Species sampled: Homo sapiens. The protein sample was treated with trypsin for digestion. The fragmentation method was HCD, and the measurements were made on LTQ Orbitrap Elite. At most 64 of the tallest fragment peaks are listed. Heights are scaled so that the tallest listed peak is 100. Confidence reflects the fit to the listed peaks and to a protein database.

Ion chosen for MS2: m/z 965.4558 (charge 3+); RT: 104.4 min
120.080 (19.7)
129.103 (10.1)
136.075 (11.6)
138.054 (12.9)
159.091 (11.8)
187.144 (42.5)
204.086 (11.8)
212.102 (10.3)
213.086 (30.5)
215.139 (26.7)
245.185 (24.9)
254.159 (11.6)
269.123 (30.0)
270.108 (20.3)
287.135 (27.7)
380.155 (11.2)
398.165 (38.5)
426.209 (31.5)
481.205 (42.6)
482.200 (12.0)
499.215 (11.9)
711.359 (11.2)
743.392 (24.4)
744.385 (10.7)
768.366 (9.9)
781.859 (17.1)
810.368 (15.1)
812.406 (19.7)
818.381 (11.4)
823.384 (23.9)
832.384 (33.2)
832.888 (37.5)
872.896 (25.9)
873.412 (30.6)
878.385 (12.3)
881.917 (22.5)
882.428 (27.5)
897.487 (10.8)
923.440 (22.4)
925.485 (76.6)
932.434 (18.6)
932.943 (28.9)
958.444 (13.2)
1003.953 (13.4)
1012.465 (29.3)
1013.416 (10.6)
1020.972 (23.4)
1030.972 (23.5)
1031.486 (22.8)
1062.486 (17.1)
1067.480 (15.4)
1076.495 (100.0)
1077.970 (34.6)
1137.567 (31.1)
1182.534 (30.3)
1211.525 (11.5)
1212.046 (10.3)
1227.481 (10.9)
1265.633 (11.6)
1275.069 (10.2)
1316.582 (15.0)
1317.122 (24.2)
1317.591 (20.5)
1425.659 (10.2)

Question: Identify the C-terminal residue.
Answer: L/I, leucine or isoleucine.

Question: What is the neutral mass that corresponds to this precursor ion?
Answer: 2893.346 Da. Working: subtract the proton mass 1.00728 from the m/z, then multiply by 3.

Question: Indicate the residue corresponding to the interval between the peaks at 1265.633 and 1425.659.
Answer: The gap is 160.026, which matches cysteine (C) with carbamidomethylation, residue mass 160.031.

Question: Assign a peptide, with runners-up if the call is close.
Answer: RPGDVWTLPDQC(cam)HTVTC(cam)QPDGQTLL, probability 0.99

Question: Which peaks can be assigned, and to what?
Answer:
- 1076.495: b_18(2+)
- 925.485: b_8
- 187.144: TL-CO internal
- 398.165: QPDG internal
- 832.888: b_14(2+) iso1
- 832.384: b_14(2+)
- 426.209: b_4
- 1137.567: b_10
- 873.412: b_15-NH3(2+)
- 213.086: PD internal
- 1182.534: b_20(2+)
- 269.123: GQT-H2O internal
- 1012.465: b_17(2+)
- 932.943: b_16(2+) iso1
- 287.135: GQT internal
- 215.139: TL internal
- 245.185: y_2
- 743.392: y_7
- 823.384: b_14-H2O(2+)
- 1031.486: y_9
- 881.917: b_15(2+)
- 923.440: b_16-H2O(2+)
- 270.108: PGD internal
- 812.406: b_7
- 932.434: b_16(2+)
- 781.859: b_13(2+)
- 1067.480: b_18-H2O(2+)
- 1316.582: b_23-H2O(2+)
- 1003.953: b_17-NH3(2+)
- 499.215: PDGQT internal
- 159.091: imm. W
- 1265.633: b_11
- 254.159: b_2
- 711.359: b_6
- 897.487: a_8
- 1275.069: b_22(2+)
- 1425.659: b_12

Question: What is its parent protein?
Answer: von Willebrand factor (VWF, P04275), residues 1888 to 1912.